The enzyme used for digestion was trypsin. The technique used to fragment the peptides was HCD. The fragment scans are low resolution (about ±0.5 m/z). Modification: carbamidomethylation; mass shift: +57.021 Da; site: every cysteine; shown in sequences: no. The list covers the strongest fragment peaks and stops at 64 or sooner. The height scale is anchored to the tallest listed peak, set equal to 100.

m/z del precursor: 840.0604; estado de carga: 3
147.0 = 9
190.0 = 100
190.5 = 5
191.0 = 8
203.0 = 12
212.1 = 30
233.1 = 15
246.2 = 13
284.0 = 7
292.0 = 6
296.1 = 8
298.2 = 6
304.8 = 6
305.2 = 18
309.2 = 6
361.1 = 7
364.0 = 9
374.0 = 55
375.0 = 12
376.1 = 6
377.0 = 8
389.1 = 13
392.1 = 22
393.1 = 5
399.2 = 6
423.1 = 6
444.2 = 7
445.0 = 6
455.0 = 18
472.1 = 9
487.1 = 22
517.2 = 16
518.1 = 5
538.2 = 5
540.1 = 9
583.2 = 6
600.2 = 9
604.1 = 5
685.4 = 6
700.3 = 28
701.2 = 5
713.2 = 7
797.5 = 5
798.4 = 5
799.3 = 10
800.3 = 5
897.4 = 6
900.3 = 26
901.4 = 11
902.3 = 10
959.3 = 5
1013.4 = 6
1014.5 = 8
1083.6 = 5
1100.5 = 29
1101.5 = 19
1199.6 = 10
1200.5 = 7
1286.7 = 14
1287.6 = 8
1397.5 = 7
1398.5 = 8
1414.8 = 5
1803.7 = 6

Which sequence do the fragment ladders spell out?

A neutral mass of 2517.159 Da follows from the precursor at m/z 840.0604 with charge 3+.

y series (read from the C-terminus; start 19.018, water plus a proton):
y1 147.0: +128.0 = K/Q
y2 246.2: +99.2 = V
y3 377.0: +130.8 = M
y4 540.1: +163.1 = Y
y5 700.3: +160.2 = C(+57.02)
y6 799.3: +99.0 = V
y7 900.3: +101.0 = T
y8 1013.4: +113.1 = L/I
y9 1100.5: +87.1 = S
y10 1199.6: +99.1 = V
y11 1286.7: +87.1 = S
y12 1414.8: +128.1 = K/Q
Interval from the last y ion to the full peptide (MH+): 1103.4 = an unassigned stretch

b series, read from the N-terminus, beginning at a proton (1.007):
b ion 190.0: +189.0 = an unassigned stretch
b ion 305.2: +115.2 = D
b ion 392.1: +86.9 = S

Between the cleavages of b 392.1 and y 1414.8, by the precursor mass: 712.3 = an unassigned stretch

Combined: <gap 189.0>DS<gap 712.3>(K/Q)SVSLTVCYMV(K/Q). These steps give only the mass of each gap. Mass does not tell L from I, so L stands for either.

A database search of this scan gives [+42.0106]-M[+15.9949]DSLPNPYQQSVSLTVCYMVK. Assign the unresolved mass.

189.0 = [+42.0106]-M[+15.9949] (calculated 189.046)
712.3 = LPNPYQ (calculated 712.354)
Its calculated mass is 2517.159 Da, and the precursor gives 2517.159.

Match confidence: high
Ion assignments:
147.0 y1
190.0 b1
246.2 y2
305.2 b2
364.0 a3
374.0 b3-H2O
375.0 b3-H2O+i
377.0 y3
392.1 b3
393.1 b3+i
487.1 b4-H2O
540.1 y4
600.2 y10^2
700.3 y5
701.2 y5+i
799.3 y6
800.3 y6+i
900.3 y7
901.4 y7+i
959.3 b8-NH3
1013.4 y8
1083.6 y9-NH3
1100.5 y9
1101.5 y9+i
1199.6 y10
1200.5 y10+i
1286.7 y11
1287.6 y11+i
1414.8 y12